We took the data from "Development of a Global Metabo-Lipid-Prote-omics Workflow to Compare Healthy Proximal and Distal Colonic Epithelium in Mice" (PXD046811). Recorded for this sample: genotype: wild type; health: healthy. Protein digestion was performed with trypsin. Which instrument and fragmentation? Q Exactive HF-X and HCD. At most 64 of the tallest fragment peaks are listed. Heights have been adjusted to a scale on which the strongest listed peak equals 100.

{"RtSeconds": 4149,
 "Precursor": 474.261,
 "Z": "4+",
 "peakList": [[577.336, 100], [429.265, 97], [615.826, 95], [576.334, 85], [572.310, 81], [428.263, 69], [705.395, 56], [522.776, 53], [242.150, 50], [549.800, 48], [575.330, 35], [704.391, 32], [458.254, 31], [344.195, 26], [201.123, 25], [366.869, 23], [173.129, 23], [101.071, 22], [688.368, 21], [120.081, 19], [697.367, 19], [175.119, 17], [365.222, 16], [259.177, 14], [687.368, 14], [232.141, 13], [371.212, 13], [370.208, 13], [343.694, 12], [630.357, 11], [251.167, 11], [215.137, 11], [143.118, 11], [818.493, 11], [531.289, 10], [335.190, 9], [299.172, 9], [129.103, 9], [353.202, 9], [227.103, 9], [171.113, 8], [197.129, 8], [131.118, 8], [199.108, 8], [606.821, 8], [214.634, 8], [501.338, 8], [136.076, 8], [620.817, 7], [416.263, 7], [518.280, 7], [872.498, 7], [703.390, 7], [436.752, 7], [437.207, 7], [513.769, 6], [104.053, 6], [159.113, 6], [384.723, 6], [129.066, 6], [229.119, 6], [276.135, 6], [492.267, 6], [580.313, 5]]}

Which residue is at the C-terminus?
The residue is arginine (R).

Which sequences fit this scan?
GIHELFVPENKVDQIR - 0.99

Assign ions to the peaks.
101.071 Q immonium; 120.081 F immonium; 143.118 a2; 171.113 b2; 175.119 y1; 366.869 y9+++; 416.263 y3; 436.752 y7++; 492.267 y8-H2O++; 531.289 y4; 549.800 y9++; 630.357 y5; 697.367 b6; 872.498 y7

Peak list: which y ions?
y1, y3, y4, y5, y7 and y9.